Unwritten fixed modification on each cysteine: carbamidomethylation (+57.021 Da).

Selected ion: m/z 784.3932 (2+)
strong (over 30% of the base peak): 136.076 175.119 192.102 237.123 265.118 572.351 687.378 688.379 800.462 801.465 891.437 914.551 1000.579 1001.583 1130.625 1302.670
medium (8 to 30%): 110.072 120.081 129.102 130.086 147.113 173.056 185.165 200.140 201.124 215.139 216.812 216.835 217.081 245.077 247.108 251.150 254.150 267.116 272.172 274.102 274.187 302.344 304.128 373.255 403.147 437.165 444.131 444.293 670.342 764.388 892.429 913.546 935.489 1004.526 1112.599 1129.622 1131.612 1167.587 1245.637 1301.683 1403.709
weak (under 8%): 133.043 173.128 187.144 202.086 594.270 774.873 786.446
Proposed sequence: ASLEYLPTVSTACR (prob. 90%)
Precursor mass error: +0.4 ppm
Bond coverage: 5 of 13
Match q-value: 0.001
From protein: Uncharacterized protein (QR46_0574, A0A132NZ80)
Protein positions: 291-304
Protein's organism: Giardia duodenalis
Measured neutral mass: 1566.772 Da
Order not shown by the fragments: A1-E4, P7-V9, S10-C13
What each peak is: {"175.119": "y1", "594.270": "y5", "891.437": "y8", "1004.526": "y9", "1167.587": "y10", "254.150": "b3-H2O", "133.043": "Imm-C(cam)", "136.076": "Imm-Y"}
Looks chimeric with: YTGDESILDQAVVR, charge 2, m/z 783.40; its peaks: b2 265.118, y2 274.187, y3 373.255, b4 437.165, y4 444.293, y5 572.351, y6 687.378, y7 800.462, y8 913.546, y9 1000.579, y10 1129.622

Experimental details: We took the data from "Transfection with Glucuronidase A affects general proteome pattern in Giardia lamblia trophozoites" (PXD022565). Derived from Giardia duodenalis assemblage B. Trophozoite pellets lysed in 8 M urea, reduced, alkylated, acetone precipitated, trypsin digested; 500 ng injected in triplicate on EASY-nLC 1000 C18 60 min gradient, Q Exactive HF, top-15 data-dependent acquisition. Proteins were proteolysed with trypsin. The instrument was Q Exactive HF, and the fragmentation method was HCD.